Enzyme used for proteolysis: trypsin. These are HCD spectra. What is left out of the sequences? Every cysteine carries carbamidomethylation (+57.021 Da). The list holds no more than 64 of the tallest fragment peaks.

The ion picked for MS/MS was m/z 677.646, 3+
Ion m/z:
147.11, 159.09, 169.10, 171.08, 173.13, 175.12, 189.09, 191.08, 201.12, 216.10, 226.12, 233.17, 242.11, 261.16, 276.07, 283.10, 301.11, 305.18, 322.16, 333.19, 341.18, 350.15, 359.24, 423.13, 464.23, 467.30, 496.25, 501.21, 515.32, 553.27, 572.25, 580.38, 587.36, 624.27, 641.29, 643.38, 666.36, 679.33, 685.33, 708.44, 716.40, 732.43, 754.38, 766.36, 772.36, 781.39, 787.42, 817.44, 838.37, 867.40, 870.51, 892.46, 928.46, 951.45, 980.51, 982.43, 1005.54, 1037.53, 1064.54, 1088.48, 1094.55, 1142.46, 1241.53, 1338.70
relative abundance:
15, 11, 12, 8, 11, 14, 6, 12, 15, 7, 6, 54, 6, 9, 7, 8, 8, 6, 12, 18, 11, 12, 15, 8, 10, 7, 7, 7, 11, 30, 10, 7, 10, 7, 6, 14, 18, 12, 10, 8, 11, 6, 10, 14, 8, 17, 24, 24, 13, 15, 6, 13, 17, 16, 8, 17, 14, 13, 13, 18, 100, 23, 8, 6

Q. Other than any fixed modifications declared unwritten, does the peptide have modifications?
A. No, none.

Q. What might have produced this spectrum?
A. GSSSISASLVCDTSSQMWK
Posterior probability: 99%

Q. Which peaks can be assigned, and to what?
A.
- 147.11: y1
- 159.09: imm W
- 301.11: b4-H2O
- 333.19: y2
- 464.23: y3
- 679.33: y5
- 766.36: y6
- 867.40: y7
- 982.43: y8
- 1142.46: y9
- 1241.53: y10
Likely interfering peptide: AYHEALSVSDITNSCFEPANQMVK (4+, m/z 678.57): b4 501.21, b5 572.25, b6 685.33, b7 772.36, y7 787.42